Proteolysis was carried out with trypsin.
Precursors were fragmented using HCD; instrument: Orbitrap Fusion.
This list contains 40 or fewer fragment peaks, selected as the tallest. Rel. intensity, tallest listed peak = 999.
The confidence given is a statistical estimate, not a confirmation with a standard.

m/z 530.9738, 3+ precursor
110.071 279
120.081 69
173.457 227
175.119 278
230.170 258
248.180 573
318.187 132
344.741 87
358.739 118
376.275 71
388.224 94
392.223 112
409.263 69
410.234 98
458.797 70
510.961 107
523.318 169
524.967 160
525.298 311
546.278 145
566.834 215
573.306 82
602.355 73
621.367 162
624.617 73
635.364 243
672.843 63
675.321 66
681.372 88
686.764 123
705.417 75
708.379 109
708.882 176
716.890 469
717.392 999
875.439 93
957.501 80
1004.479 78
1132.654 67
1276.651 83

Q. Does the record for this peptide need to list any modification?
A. Yes, this peptide carries a TMT 6/10/11-plex tag on the N-terminus and a TMT 6/10/11-plex tag on K1.

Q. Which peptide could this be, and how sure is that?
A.
- (tmt)-K(tmt)ETVESHFR (99%)

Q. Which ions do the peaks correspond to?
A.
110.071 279 imm(H)
120.081 69 imm(F)
173.457 227 n/a
175.119 278 y1
230.170 258 whole tag
248.180 573 n/a
318.187 132 n/a
344.741 87 n/a
358.739 118 b2²⁺
376.275 71 n/a
388.224 94 n/a
392.223 112 n/a
409.263 69 b3²⁺
410.234 98 n/a
458.797 70 b4²⁺
510.961 107 n/a
523.318 169 b5²⁺
524.967 160 p-H2O³⁺
525.298 311 p-NH3³⁺
546.278 145 y4
566.834 215 b6²⁺
573.306 82 n/a
602.355 73 n/a
621.367 162 n/a
624.617 73 n/a
635.364 243 b7²⁺
672.843 63 n/a
675.321 66 y5
681.372 88 n/a
686.764 123 n/a
705.417 75 n/a
708.379 109 n/a
708.882 176 n/a
716.890 469 n/a
717.392 999 n/a
875.439 93 y7
957.501 80 n/a
1004.479 78 y8
1132.654 67 b6
1276.651 83 n/a

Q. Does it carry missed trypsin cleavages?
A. 1 in total, after K1.

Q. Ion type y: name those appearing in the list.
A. y1, y4, y5, y7 and y8.